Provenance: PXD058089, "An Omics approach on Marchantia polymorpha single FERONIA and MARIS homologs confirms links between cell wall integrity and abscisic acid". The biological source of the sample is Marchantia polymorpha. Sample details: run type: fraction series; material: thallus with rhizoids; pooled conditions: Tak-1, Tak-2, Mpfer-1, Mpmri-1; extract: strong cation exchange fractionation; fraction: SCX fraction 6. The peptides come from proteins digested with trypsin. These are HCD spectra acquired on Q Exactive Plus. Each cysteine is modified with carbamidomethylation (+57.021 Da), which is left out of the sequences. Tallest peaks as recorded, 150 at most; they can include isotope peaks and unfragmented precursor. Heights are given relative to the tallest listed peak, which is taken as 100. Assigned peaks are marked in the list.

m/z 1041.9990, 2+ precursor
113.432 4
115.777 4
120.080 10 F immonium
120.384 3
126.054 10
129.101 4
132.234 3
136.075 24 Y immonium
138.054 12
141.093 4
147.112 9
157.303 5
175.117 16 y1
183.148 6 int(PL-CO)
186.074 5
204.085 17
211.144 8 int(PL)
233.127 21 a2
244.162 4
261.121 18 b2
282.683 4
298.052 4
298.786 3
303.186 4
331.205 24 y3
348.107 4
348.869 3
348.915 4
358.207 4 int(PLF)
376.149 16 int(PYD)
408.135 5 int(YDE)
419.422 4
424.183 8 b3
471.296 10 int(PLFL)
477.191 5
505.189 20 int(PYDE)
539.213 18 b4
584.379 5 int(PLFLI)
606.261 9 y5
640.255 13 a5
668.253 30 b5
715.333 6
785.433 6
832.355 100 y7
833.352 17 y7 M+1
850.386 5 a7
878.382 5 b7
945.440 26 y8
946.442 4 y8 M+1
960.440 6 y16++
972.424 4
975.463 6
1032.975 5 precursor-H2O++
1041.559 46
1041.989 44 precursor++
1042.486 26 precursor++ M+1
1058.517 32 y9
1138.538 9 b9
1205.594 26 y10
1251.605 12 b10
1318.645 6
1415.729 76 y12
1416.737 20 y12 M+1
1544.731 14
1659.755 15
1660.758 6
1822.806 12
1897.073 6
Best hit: YPYDEPLFLIPECDGVR [0.99]
Modified residues: only the fixed ones | Monoisotopic mass: 2081.9768 Da | Precursor mass error: +3.2 ppm | Bond coverage: 12 of 16 | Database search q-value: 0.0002 | Observed mass: 2081.983 Da